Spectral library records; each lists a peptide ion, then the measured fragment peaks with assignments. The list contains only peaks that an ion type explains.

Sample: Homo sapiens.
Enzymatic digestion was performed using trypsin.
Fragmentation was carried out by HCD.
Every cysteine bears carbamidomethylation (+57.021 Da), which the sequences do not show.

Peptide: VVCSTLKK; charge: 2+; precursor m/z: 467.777
835.48 = 22 y(7)
736.41 = 100 y(6)
718.40 = 6 y(6)-18
576.38 = 18 y(5)
489.34 = 4 y(4)
462.20 = 3 int. CSTL
418.24 = 15 y(7)^2
388.30 = 3 y(3)
368.71 = 14 y(6)^2
359.18 = 4 b(3)
349.12 = 5 int. CST
331.11 = 7 int. CST-18
275.21 = 10 y(2)
260.11 = 3 int. VC
248.07 = 4 int. CS
242.19 = 4 int. LK
199.15 = 26 b(2)
171.15 = 89 a(2)
147.11 = 8 y(1)
133.04 = 12 imm(C(cam))
130.09 = 5 y(1)-17
129.10 = 16 y(1)-18
Confidence: 0.99